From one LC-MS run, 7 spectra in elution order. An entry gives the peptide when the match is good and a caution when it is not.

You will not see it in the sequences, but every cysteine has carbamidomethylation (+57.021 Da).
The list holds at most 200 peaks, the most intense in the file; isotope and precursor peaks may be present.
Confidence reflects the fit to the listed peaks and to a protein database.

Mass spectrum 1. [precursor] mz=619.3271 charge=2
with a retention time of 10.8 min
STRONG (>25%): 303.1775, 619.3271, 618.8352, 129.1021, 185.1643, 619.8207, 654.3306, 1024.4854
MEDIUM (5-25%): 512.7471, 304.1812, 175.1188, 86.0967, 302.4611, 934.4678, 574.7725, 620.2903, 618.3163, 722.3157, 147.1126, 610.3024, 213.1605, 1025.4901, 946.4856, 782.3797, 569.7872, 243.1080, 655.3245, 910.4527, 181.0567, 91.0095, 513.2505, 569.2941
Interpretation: VINQQHVDQR via the M+1 peak (prob. 0.99)
Modifications: none | Calculated monoisotopic mass: 1235.6371 Da
Ion assignments: 303.1775 -> y2, 185.1643 -> a2, 654.3306 -> y5, 1024.4854 -> y8, 512.7471 -> y8²⁺, 304.1812 -> y2 isotope, 175.1188 -> y1, 86.0967 -> Imm-L/I, 934.4678 -> b8, 610.3024 -> precursor-NH3²⁺, 213.1605 -> b2, 1025.4901 -> y8 isotope, 782.3797 -> y6, 243.1080 -> internal-NQ, 910.4527 -> y7, 513.2505 -> y8²⁺ isotope, 569.2941 -> y9²⁺

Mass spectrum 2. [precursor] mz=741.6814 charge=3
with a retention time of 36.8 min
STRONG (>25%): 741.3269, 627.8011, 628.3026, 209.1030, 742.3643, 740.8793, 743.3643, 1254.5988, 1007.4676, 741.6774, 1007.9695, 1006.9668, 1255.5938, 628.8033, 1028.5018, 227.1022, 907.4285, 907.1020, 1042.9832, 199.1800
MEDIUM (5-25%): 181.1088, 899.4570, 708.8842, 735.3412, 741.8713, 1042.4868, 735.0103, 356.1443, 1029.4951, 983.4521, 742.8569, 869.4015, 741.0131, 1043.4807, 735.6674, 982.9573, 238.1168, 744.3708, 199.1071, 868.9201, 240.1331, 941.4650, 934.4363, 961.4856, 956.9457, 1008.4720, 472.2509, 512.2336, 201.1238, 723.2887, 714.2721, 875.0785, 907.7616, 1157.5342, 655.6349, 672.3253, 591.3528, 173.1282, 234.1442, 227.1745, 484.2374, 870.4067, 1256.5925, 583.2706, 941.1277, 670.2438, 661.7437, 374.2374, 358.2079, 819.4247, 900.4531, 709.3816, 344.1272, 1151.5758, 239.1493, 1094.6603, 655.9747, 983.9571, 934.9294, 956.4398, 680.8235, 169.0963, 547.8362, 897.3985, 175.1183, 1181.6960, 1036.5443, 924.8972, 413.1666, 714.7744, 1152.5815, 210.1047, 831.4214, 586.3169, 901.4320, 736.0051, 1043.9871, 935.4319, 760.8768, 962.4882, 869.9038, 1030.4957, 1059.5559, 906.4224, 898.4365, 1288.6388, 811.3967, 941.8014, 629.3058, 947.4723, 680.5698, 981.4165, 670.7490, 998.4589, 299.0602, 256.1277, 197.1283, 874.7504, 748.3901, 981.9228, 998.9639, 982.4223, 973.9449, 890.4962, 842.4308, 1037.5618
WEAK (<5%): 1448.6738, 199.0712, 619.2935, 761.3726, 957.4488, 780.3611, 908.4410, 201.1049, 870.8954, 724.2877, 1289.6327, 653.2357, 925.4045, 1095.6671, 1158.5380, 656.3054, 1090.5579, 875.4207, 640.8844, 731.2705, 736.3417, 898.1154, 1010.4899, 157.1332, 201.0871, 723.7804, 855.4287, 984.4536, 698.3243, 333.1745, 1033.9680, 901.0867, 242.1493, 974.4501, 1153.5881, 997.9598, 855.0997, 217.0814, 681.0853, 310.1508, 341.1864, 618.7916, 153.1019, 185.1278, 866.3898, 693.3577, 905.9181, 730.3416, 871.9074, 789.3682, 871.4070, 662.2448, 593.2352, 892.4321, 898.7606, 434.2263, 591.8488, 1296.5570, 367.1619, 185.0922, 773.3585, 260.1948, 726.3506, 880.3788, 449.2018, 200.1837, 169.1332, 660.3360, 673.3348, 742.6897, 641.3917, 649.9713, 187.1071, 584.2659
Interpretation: HATTAYQCHDFFRPDNIK via the M+2 peak (prob. 0.99)
Modifications: only the fixed ones | Calculated monoisotopic mass: 2220.0171 Da
Ion assignments: 209.1030 -> b2, 1007.4676 -> y16²⁺ isotope, 1007.9695 -> y16²⁺ 2nd isotope, 1006.9668 -> y16²⁺, 1042.9832 -> y17²⁺ isotope, 181.1088 -> a2, 735.3412 -> precursor-H2O³⁺ isotope, 1042.4868 -> y17²⁺, 735.0103 -> precursor-H2O³⁺, 741.0131 -> precursor³⁺, 1043.4807 -> y17²⁺ 2nd isotope, 956.9457 -> y15²⁺ isotope, 1008.4720 -> y16²⁺ 3rd isotope, 374.2374 -> y3, 1151.5758 -> y9, 956.4398 -> y15²⁺, 897.3985 -> y14-NH3²⁺, 1036.5443 -> y8, 1152.5815 -> y9 isotope, 210.1047 -> b2 isotope, 586.3169 -> y5, 1043.9871 -> y17²⁺ 3rd isotope, 906.4224 -> y14²⁺ isotope, 1288.6388 -> y10, 981.4165 -> b16²⁺, 998.4589 -> y16-NH3²⁺, 981.9228 -> b16²⁺ isotope, 998.9639 -> y16-NH3²⁺ isotope, 982.4223 -> b16²⁺ 2nd isotope, 1448.6738 -> y11, 957.4488 -> y15²⁺ 2nd isotope, 780.3611 -> y12-NH3²⁺, 1289.6327 -> y10 isotope, 1033.9680 -> y17-NH3²⁺, 1153.5881 -> y9 2nd isotope, 997.9598 -> y16-H2O²⁺, 310.1508 -> b3, 905.9181 -> y14²⁺, 593.2352 -> b10²⁺, 773.3585 -> b7, 260.1948 -> y2

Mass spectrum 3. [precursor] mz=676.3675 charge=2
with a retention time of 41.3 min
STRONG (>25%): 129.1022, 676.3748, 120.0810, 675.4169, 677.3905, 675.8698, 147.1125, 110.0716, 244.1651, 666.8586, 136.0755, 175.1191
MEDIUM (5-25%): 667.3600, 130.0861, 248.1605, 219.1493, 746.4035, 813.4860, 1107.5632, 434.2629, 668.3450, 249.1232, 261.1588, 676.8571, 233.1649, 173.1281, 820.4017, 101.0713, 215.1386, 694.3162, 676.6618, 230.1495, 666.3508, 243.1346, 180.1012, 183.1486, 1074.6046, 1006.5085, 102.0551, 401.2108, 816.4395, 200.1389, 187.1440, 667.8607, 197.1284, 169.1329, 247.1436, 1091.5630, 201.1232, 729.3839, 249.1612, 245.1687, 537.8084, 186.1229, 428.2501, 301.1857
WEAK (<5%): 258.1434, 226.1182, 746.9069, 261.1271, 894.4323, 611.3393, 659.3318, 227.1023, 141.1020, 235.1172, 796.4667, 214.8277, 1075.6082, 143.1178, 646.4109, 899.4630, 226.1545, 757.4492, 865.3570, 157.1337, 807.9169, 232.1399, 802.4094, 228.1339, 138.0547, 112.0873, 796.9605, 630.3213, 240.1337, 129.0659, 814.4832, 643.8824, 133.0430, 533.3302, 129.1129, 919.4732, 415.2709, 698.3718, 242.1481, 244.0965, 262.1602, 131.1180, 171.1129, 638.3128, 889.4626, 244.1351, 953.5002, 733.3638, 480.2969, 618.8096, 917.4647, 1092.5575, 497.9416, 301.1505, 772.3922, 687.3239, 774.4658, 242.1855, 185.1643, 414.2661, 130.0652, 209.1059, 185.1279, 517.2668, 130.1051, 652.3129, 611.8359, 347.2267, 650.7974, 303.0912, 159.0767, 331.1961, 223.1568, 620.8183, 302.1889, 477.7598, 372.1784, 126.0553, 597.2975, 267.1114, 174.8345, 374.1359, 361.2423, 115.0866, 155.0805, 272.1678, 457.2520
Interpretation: EFDGKQLVSVTK via the M+1 peak (prob. 0.99)
Modifications: none | Calculated monoisotopic mass: 1349.7191 Da | Protein: Heat shock protein 83 (A0A7M7J988) | Position in protein: 525-536
Ion assignments: 129.1022 -> y1-H2O, 120.0810 -> Imm-F, 147.1125 -> y1, 666.8586 -> precursor-H2O²⁺, 667.3600 -> precursor-H2O²⁺ isotope, 130.0861 -> y1-NH3, 248.1605 -> y2, 434.2629 -> y4, 249.1232 -> a2, 101.0713 -> Imm-Q, 230.1495 -> y2-H2O, 1074.6046 -> y10, 102.0551 -> a1, 667.8607 -> precursor-H2O²⁺ 2nd isotope, 249.1612 -> y2 isotope, 537.8084 -> y10²⁺, 428.2501 -> internal-QLVS, 611.3393 -> y11²⁺, 1075.6082 -> y10 isotope, 646.4109 -> y6, 899.4630 -> b8-H2O, 757.4492 -> y7-NH3, 533.3302 -> y5, 480.2969 -> y9²⁺, 917.4647 -> b8, 301.1505 -> internal-DGK, 774.4658 -> y7, 611.8359 -> y11²⁺ isotope, 347.2267 -> y3, 374.1359 -> b3-H2O

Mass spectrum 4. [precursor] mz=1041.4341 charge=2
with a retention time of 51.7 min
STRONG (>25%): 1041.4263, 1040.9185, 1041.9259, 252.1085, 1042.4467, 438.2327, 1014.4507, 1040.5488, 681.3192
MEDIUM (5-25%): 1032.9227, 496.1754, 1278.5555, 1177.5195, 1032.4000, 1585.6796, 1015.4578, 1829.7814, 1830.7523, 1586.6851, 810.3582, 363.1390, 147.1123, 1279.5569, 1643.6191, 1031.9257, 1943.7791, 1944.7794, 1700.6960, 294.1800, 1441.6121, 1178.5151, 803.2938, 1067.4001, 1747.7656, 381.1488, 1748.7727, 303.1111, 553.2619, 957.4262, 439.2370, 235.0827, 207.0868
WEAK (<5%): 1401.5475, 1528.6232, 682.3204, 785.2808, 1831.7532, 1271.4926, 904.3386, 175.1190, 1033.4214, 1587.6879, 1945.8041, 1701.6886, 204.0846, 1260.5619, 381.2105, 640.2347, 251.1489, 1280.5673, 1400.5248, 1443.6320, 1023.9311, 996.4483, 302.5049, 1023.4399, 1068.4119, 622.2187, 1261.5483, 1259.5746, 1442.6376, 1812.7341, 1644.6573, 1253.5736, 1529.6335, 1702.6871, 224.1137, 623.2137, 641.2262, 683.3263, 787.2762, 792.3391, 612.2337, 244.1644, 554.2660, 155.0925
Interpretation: HNEDGSYTYGFEGADGSFK via the M+1 peak (prob. 0.99)
Modifications: none | Calculated monoisotopic mass: 2079.8446 Da
Ion assignments: 1041.4263 -> precursor²⁺ isotope, 1040.9185 -> precursor²⁺, 1041.9259 -> precursor²⁺ 2nd isotope, 252.1085 -> b2, 438.2327 -> y4, 1014.4507 -> y10, 681.3192 -> y7, 496.1754 -> b4, 1278.5555 -> y12, 1177.5195 -> y11, 1032.4000 -> precursor-NH3²⁺, 1585.6796 -> y15, 1015.4578 -> y10 isotope, 1586.6851 -> y15 isotope, 810.3582 -> y8, 363.1390 -> b3-H2O, 147.1123 -> y1, 1279.5569 -> y12 isotope, 1643.6191 -> b15, 1031.9257 -> precursor-H2O²⁺, 1943.7791 -> y18, 1944.7794 -> y18 isotope, 1700.6960 -> y16, 294.1800 -> y2, 1441.6121 -> y13, 1178.5151 -> y11 isotope, 803.2938 -> b7, 1067.4001 -> b9, 381.1488 -> b3, 553.2619 -> y5, 957.4262 -> y9, 439.2370 -> y4 isotope, 235.0827 -> b2-NH3, 682.3204 -> y7 isotope, 785.2808 -> b7-H2O, 1271.4926 -> b11, 904.3386 -> b8, 1587.6879 -> y15 2nd isotope, 1701.6886 -> y16 isotope, 1260.5619 -> y12-H2O, 381.2105 -> y3, 640.2347 -> b6, 1280.5673 -> y12 2nd isotope, 1400.5248 -> b12, 996.4483 -> y10-H2O, 1068.4119 -> b9 isotope, 622.2187 -> b6-H2O, 1261.5483 -> y12-NH3, 1812.7341 -> y17-NH3, 1702.6871 -> y16 2nd isotope, 224.1137 -> a2, 683.3263 -> y7 2nd isotope, 792.3391 -> y8-H2O, 612.2337 -> a6, 554.2660 -> y5 isotope

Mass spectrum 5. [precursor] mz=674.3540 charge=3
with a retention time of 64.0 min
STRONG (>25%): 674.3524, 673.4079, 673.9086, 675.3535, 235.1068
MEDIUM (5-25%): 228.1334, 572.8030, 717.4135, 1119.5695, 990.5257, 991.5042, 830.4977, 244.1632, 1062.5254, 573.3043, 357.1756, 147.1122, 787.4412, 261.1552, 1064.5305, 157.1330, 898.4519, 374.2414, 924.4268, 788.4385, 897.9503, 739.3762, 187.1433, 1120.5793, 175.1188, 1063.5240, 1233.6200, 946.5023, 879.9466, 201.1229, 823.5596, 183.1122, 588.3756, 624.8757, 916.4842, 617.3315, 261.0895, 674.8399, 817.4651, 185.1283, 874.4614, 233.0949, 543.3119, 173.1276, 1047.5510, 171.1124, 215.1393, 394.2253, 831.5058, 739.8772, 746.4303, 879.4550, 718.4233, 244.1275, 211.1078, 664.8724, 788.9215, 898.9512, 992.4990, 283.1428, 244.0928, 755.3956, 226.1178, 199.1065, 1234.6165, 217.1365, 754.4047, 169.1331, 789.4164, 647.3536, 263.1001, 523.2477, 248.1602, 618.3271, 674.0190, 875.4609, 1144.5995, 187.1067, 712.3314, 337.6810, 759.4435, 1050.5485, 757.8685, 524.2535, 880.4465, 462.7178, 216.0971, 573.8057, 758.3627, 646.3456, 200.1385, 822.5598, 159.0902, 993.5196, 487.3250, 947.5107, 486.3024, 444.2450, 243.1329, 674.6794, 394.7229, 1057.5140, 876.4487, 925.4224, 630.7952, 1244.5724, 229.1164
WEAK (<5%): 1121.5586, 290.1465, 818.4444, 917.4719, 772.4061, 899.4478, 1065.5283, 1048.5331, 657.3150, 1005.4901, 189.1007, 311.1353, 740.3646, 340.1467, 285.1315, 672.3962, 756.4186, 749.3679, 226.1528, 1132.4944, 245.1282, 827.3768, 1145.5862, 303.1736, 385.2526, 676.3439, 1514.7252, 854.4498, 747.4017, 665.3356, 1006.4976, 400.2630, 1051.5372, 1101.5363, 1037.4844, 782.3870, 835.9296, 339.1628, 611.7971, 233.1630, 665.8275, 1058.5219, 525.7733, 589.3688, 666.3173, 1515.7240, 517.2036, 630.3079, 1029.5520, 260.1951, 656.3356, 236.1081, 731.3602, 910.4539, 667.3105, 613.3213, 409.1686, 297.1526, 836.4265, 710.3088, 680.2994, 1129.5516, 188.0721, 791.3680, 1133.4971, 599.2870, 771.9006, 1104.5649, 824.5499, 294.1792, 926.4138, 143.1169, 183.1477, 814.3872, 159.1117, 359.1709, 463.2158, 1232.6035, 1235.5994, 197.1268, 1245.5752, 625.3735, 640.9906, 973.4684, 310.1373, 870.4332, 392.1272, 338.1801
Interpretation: VTDKVWFDIEIGGEKAGR via the M+1 peak (prob. 0.99)
Modifications: none | Calculated monoisotopic mass: 2019.0425 Da | Protein: Peptidyl-prolyl cis-trans isomerase (A0A7M7GIP1) | Position in protein: 30-47
Ion assignments: 674.3524 -> precursor³⁺ isotope, 228.1334 -> internal-IGG, 572.8030 -> y11²⁺, 991.5042 -> b8, 573.3043 -> y11²⁺ isotope, 357.1756 -> internal-EIGG, 787.4412 -> y8, 788.4385 -> y8 isotope, 739.3762 -> y13²⁺, 175.1188 -> y1, 1233.6200 -> b10, 201.1229 -> b2, 183.1122 -> b2-H2O, 916.4842 -> y9, 617.3315 -> y6, 543.3119 -> b5, 173.1276 -> a2, 394.2253 -> y8²⁺, 739.8772 -> y13²⁺ isotope, 788.9215 -> y14²⁺, 992.4990 -> b8 isotope, 244.0928 -> internal-GGE, 1234.6165 -> b10 isotope, 789.4164 -> y14²⁺ isotope, 674.0190 -> precursor³⁺, 1144.5995 -> y11, 337.6810 -> y7²⁺, 573.8057 -> y11²⁺ 2nd isotope, 646.3456 -> y12²⁺, 159.0902 -> Imm-W, 444.2450 -> b4, 394.7229 -> y8²⁺ isotope, 876.4487 -> b7, 303.1736 -> y3, 665.3356 -> b11-NH3²⁺, 1029.5520 -> y10, 656.3356 -> y7-H2O, 910.4539 -> y16²⁺, 1104.5649 -> b9, 973.4684 -> b8-H2O, 338.1801 -> y7²⁺ isotope

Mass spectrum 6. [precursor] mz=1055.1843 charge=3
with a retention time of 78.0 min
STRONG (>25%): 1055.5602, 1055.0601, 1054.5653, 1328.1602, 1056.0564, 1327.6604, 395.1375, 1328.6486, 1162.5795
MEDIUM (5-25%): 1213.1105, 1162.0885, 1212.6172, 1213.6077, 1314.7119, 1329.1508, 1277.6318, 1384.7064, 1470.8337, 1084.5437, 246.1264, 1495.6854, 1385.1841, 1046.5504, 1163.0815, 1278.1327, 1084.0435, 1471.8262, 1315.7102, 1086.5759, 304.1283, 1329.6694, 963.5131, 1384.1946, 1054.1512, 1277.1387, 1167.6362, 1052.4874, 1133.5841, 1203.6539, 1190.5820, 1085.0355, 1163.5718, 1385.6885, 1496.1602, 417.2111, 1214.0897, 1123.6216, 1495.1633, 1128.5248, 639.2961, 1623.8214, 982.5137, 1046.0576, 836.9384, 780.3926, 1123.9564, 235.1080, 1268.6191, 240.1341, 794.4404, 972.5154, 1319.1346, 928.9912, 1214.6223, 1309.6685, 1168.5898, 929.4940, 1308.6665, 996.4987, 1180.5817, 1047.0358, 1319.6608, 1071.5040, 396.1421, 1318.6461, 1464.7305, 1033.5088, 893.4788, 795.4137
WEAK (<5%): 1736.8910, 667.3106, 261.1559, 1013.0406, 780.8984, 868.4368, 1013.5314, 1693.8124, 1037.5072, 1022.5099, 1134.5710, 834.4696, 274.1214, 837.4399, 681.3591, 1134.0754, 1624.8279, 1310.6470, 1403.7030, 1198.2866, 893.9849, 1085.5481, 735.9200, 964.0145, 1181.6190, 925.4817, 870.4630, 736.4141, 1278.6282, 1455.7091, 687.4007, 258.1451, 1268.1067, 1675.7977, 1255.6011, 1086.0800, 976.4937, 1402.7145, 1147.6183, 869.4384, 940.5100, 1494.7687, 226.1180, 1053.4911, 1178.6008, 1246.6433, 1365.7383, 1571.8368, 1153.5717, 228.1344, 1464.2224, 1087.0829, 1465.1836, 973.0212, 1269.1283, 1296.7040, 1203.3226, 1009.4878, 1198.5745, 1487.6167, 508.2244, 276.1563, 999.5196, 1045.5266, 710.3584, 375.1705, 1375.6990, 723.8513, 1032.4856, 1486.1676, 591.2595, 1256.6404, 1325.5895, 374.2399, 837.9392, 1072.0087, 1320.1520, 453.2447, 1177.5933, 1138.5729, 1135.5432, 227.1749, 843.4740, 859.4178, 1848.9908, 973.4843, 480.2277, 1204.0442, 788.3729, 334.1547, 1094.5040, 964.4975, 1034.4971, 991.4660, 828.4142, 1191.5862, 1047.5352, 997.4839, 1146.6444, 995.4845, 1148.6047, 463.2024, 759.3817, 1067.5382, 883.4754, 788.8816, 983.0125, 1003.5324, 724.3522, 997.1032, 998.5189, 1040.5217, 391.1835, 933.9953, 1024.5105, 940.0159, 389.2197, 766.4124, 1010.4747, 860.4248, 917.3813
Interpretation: YACITETGVSEDVIESVKKGEQVTFDEK via the M+2 peak (prob. 0.99)
Modifications: only the fixed ones | Calculated monoisotopic mass: 3160.5122 Da | Protein: Putative odorant binding protein 18 (OBP18, G8B1M3) | Position in protein: 32-59
Ion assignments: 1328.1602 -> y24²⁺ isotope, 1327.6604 -> y24²⁺, 395.1375 -> b3, 1213.1105 -> y22²⁺ isotope, 1162.0885 -> y21²⁺, 1212.6172 -> y22²⁺, 1213.6077 -> y22²⁺ 2nd isotope, 1277.6318 -> y23²⁺ isotope, 1384.7064 -> y25²⁺ isotope, 1084.5437 -> b20²⁺ isotope, 1278.1327 -> y23²⁺ 2nd isotope, 1084.0435 -> b20²⁺, 1384.1946 -> y25²⁺, 1277.1387 -> y23²⁺, 1052.4874 -> y9, 1133.5841 -> y20²⁺, 639.2961 -> y5, 1623.8214 -> y14, 235.1080 -> b2, 1268.6191 -> y23-H2O²⁺ isotope, 1309.6685 -> y11 isotope, 1308.6665 -> y11, 1180.5817 -> y10, 396.1421 -> b3 isotope, 1318.6461 -> y24-H2O²⁺, 1464.7305 -> y26²⁺ isotope, 1736.8910 -> y15, 1624.8279 -> y14 isotope, 1278.6282 -> y23²⁺ 3rd isotope, 1455.7091 -> y26-NH3²⁺, 258.1451 -> y2-H2O, 1268.1067 -> y23-H2O²⁺, 1494.7687 -> y13, 1053.4911 -> y9 isotope, 1153.5717 -> y21-NH3²⁺, 1464.2224 -> y26²⁺, 1269.1283 -> y23-H2O²⁺ 2nd isotope, 508.2244 -> b4, 276.1563 -> y2, 375.1705 -> internal-CIT, 1375.6990 -> y25-NH3²⁺, 591.2595 -> b5-H2O, 480.2277 -> a4, 1034.4971 -> y9-H2O, 991.4660 -> b18²⁺, 995.4845 -> y8, 1040.5217 -> y18²⁺, 391.1835 -> y3

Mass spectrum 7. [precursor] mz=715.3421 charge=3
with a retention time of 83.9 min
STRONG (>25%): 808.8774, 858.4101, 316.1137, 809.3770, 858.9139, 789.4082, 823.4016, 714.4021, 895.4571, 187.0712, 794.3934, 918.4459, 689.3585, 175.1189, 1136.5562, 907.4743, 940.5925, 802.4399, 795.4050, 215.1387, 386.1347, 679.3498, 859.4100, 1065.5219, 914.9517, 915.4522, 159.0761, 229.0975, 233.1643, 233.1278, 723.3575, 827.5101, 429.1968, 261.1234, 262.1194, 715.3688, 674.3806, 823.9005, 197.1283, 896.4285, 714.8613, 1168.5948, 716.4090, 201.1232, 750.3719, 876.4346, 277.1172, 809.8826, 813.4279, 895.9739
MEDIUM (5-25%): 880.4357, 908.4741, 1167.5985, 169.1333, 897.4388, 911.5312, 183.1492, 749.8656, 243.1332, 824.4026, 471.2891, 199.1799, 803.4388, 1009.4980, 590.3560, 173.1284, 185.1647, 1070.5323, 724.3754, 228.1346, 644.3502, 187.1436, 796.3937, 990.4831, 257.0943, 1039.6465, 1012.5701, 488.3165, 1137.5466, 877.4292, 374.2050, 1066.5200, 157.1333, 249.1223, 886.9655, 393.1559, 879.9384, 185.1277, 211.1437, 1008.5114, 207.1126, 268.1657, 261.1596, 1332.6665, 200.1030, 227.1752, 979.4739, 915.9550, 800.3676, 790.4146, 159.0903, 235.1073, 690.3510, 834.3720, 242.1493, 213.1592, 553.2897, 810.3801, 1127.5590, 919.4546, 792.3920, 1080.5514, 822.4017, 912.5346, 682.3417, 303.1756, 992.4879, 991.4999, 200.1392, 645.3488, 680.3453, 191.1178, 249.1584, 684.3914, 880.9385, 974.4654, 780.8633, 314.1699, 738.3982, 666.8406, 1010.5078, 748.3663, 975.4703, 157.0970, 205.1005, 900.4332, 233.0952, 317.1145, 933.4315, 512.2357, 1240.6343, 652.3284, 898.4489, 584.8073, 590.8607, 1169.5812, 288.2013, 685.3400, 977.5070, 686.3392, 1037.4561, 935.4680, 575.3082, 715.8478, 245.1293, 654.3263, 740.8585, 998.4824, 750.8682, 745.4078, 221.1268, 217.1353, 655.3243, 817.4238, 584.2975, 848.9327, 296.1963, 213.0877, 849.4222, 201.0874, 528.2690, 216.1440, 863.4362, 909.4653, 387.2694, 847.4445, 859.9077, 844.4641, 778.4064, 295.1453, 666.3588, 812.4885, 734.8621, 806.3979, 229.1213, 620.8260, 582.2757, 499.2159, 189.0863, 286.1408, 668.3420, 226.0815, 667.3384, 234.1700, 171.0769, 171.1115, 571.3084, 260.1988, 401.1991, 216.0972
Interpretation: no peptide assigned

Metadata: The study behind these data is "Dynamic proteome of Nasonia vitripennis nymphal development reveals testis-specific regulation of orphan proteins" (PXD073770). The sample was prepared from Nasonia vitripennis. Proteolysis was carried out with trypsin. The peptides were measured on Q Exactive HF.